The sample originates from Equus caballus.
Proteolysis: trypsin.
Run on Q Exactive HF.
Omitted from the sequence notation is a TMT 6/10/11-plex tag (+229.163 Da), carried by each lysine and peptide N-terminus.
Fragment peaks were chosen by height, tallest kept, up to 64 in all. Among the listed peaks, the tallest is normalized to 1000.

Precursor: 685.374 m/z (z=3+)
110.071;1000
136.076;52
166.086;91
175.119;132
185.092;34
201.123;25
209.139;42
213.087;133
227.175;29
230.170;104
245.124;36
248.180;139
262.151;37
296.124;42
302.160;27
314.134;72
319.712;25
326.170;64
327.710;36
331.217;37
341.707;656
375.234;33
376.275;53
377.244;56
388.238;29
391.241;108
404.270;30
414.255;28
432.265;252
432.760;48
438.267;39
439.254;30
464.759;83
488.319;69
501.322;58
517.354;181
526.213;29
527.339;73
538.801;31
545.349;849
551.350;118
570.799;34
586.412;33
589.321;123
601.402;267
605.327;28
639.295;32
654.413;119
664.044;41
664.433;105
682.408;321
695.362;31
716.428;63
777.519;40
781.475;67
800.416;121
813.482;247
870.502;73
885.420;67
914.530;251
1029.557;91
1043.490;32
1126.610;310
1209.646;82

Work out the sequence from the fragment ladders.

A neutral mass of 2053.100 Da follows from the precursor at m/z 685.374 with charge 3+.

y ladder (C-terminus first), start = water + proton (19.018):
y1 175.119: +156.101 = R
y2 262.151: +87.032 = S
y3 375.234: +113.083 = L/I
y4 488.319: +113.085 = L/I
y5 601.402: +113.083 = L/I
y6 716.428: +115.026 = D
y7 813.482: +97.054 = P
y8 914.530: +101.048 = T
y9 1029.557: +115.027 = D
y10 1126.610: +97.053 = P
Gap between the last y ion and the whole peptide (MH+): 927.50 = a gap that this step does not resolve

b series, N-terminal end first, starting from the mass of a proton (1.007):
b1 331.217: +330.210 = T with the terminal +229.16
b2 432.265: +101.048 = T
b3 545.349: +113.084 = L/I
b4 682.408: +137.059 = H
b5 781.475: +99.067 = V

Across the two ladders, b 781.475 to the complement of y 1126.610: 147.03 = M(+15.99)

We match the spectrum to TTIHVM[Oxidation]PDTPDILLSR, calculated mass 2053.108 Da. The masses do not tell L from I, so that choice is not read from the ladders.

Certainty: secure
Identified fragments: immonium H = 110.071 | b3 = 545.349 | b4++ = 341.707 | b4 = 682.408 | y10 = 1126.610 | y5 = 601.402 | b2 = 432.265 | y8 = 914.530 | y7 = 813.482 | a3 = 517.354 | internal PD = 213.087 | y1 = 175.119 | a4 = 654.413 | b5++ = 391.241 | cleaved tag = 230.170 | y9 = 1029.557 | b6++ = 464.759 | y11-CH4SO = 1209.646 | b3-H2O = 527.339 | internal PDT = 314.134 | y4 = 488.319 | b5 = 781.475 | internal PDI = 326.170 | y6 = 716.428 | internal PDT-H2O = 296.124 | prec-CH4SO+++ = 664.044 | y2 = 262.151 | b1 = 331.217 | y2-NH3 = 245.124 | internal PD-CO = 185.092 | b8++ = 570.799 | y3 = 375.234 | internal PDTPDI = 639.295 | a2 = 404.270 | internal PDIL = 439.254 | internal IL = 227.175 | internal PDTPD = 526.213 | b2-H2O = 414.255 | internal LS = 201.123